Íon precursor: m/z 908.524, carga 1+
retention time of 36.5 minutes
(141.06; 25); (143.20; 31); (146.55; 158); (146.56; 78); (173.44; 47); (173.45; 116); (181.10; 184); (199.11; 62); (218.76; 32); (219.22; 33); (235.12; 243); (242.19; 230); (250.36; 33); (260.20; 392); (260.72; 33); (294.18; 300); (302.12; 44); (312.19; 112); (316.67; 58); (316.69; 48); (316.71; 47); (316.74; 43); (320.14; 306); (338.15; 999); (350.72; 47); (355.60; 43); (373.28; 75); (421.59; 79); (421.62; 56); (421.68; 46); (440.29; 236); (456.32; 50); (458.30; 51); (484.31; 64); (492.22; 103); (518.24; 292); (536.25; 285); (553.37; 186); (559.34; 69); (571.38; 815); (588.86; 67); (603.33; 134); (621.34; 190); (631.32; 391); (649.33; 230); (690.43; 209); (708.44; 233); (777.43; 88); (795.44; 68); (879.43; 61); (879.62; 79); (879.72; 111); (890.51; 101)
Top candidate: AEHPTIKI
Confidence in the match: 99%
Alternatives: nothing close
Elemental formula: C41H69N11O12
Theoretical neutral mass: 907.5127 Da
Matched intensity: 73%
Cleavages seen: 5 of 7
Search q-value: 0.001
Protein's organism: Homo sapiens
Fragment assignments:
260.20: y2
373.28: y3
571.38: y5
708.44: y6
338.15: b3
536.25: b5
649.33: b6
777.43: b7
242.19: y2-18
456.32: y4-18
553.37: y5-18
690.43: y6-18
518.24: b5-18
631.32: b6-18
621.34: a6
890.51: p-18
181.10: int PT-18
199.11: int PT
235.12: int HP
294.18: int PTI-18
312.19: int PTI
440.29: int PTIK

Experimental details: The biological source of the sample is Homo sapiens. Undigested sample; no protease applied. Instrument | Orbitrap Fusion.